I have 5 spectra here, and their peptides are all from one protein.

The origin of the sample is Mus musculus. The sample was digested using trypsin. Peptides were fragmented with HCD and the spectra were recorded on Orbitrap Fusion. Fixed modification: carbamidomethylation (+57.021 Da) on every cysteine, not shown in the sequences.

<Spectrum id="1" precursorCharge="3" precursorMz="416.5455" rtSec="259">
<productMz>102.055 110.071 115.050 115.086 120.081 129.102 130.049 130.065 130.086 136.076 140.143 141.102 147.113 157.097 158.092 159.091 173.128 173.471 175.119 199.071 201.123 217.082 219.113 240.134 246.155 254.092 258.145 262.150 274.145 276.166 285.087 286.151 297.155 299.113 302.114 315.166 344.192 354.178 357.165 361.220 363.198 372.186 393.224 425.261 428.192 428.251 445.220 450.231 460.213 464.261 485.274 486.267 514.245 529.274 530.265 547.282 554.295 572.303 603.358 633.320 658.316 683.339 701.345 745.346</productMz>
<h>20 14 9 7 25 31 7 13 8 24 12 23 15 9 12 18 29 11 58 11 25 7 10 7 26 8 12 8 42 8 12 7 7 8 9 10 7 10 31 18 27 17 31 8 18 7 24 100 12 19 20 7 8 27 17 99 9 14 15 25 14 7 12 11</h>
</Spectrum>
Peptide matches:
* K[+114.0429]ELSEPSSTR: very strong
Annotated peaks: immonium E 102.055; y1-NH3 158.092; int. LS-CO 173.128; y1 175.119; int. SE-H2O 199.071; int. LS 201.123; int. SE 217.082; y5^2+ 274.145; y2 276.166; a2 344.192; b2-H2O 354.178; y3 363.198; b2 372.186; y4 450.231; b3 485.274; y5-H2O 529.274; y5 547.282; b4-H2O 554.295; b4 572.303; y6-H2O 658.316; b5-H2O 683.339; b5 701.345; y7-H2O 745.346

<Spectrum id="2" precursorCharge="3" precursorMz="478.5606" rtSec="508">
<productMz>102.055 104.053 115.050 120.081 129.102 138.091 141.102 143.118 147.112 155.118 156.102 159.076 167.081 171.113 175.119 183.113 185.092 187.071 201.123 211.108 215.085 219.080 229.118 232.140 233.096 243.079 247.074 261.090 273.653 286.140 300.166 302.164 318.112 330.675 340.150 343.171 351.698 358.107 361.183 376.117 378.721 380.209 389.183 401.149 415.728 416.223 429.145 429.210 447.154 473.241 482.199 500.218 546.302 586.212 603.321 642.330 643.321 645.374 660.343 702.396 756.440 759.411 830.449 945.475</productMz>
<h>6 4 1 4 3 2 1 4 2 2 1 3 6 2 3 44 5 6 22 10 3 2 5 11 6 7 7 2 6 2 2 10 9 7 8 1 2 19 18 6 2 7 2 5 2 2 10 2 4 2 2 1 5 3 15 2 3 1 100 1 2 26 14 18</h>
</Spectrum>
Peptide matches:
* EVEMDAVGK[+114.0429]EGR: very strong
Annotated peaks: a1 102.055; immonium M 104.053; int. AV-CO 143.118; int. DA-CO 159.076; int. AV 171.113; y1 175.119; int. DA 187.071; a2 201.123; b2-H2O 211.108; int. MD-CO 219.080; b2 229.118; y2 232.140; int. EM-CO 233.096; int. EM-H2O 243.079; int. MD 247.074; int. EM 261.090; int. DAV 286.140; int. GK[+114.0429] 300.166; y4^2+ 302.164; int. MDA 318.112; y5^2+ 330.675; b3-H2O 340.150; y3-H2O 343.171; int. EMD-H2O 358.107; y3 361.183; int. EMD 376.117; y6^2+ 380.209; y7^2+ 415.728; int. GK[+114.0429]E 429.210; int. EMDA 447.154; y8^2+ 473.241; b5-H2O 586.212; y4 603.321; y5-H2O 642.330; y5-NH3 643.321; y5 660.343; y6 759.411; y7 830.449; y8 945.475

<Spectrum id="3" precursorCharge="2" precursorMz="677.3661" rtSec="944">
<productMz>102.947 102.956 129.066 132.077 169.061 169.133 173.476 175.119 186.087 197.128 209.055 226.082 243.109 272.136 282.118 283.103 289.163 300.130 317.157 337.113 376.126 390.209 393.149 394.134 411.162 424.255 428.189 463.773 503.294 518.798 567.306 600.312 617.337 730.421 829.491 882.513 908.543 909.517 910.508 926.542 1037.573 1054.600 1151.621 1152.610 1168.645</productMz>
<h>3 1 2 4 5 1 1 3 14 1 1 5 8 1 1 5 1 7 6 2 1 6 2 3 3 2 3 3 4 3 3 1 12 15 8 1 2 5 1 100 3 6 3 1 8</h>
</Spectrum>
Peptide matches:
* GQNQPVLNITNR: very strong
Annotated peaks: b2-NH3 169.061; int. PV-CO 169.133; y1 175.119; b2 186.087; int. PV 197.128; int. QN 243.109; a3 272.136; b3-H2O 282.118; b3-NH3 283.103; y2 289.163; b3 300.130; y3 390.209; b4-NH3 411.162; int. PVLN 424.255; b4 428.189; y8^2+ 463.773; y4 503.294; y9-H2O^2+ 518.798; y5-NH3 600.312; y5 617.337; y6 730.421; y7 829.491; y8-NH3 909.517; y8 926.542; y9-NH3 1037.573; y9 1054.600; y10-NH3 1151.621; y10 1168.645

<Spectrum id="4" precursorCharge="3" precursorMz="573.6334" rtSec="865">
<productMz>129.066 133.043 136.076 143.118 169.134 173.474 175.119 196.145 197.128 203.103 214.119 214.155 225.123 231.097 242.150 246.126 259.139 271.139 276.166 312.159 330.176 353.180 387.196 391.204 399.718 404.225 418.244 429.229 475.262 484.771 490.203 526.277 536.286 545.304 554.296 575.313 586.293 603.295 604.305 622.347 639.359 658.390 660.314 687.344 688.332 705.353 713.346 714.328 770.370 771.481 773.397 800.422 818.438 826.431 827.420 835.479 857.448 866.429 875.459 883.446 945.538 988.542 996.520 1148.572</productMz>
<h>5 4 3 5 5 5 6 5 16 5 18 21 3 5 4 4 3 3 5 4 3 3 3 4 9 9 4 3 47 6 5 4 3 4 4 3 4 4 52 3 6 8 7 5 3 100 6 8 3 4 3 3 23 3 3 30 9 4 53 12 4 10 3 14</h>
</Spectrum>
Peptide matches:
* QISK[+114.0429]CLGLTEAQTR: very strong
Annotated peaks: immonium C(cam) 133.043; y1 175.119; int. TE-CO 203.103; a2 214.155; b2-NH3 225.123; int. TE 231.097; b2 242.150; y2-NH3 259.139; y2 276.166; b3-NH3 312.159; int. SK[+114.0429] 330.176; y6^2+ 353.180; y3-NH3 387.196; y3 404.225; y8-H2O^2+ 429.229; y4 475.262; b4-NH3 554.296; y5-H2O 586.293; int. ISK[+114.0429]C 603.295; y5 604.305; y6-H2O 687.344; y6-NH3 688.332; y6 705.353; b5-H2O 713.346; b5-NH3 714.328; y7-H2O 800.422; y7 818.438; b6-H2O 826.431; y8-H2O 857.448; y8 875.459; b7-H2O 883.446; y9 988.542; b8-H2O 996.520; y10 1148.572

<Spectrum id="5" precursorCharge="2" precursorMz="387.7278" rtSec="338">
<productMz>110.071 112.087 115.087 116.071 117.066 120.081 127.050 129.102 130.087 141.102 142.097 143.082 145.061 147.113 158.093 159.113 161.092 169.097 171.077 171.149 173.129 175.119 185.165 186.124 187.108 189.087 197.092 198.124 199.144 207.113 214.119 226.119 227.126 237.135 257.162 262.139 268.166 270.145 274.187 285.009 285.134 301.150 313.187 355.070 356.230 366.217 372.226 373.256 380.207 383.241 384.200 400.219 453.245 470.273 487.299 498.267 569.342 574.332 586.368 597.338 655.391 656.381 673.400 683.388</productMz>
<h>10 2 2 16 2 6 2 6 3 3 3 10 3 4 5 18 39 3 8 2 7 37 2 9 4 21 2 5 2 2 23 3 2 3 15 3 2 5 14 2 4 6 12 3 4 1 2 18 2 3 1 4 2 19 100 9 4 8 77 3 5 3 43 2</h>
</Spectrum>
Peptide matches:
* TSVNVVR: very strong
Annotated peaks: immonium R-NH3 112.087; y1-NH3 158.093; int. SV-CO 159.113; a2 161.092; int. SV-H2O 169.097; b2-H2O 171.077; int. VV-CO 171.149; y1 175.119; int. VN-CO 186.124; int. SV 187.108; b2 189.087; int. VV 199.144; int. VN 214.119; y2-NH3 257.162; b3-H2O 270.145; y2 274.187; int. SVN 301.150; int. VNV 313.187; y3-NH3 356.230; y3 373.256; int. SVNV 400.219; y4-NH3 470.273; y4 487.299; y5-NH3 569.342; y5 586.368; y6-H2O 655.391; y6 673.400

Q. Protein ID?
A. Carbamoyl-phosphate synthase [ammonia], mitochondrial (Cps1, Q8C196).

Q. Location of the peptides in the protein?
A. GQNQPVLNITNR (317-328), TSVNVVR (683-689), KELSEPSSTR (841-850), QISKCLGLTEAQTR (916-929), EVEMDAVGKEGR (1175-1186).

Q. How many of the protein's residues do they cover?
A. 55 out of 1500 residues (4%).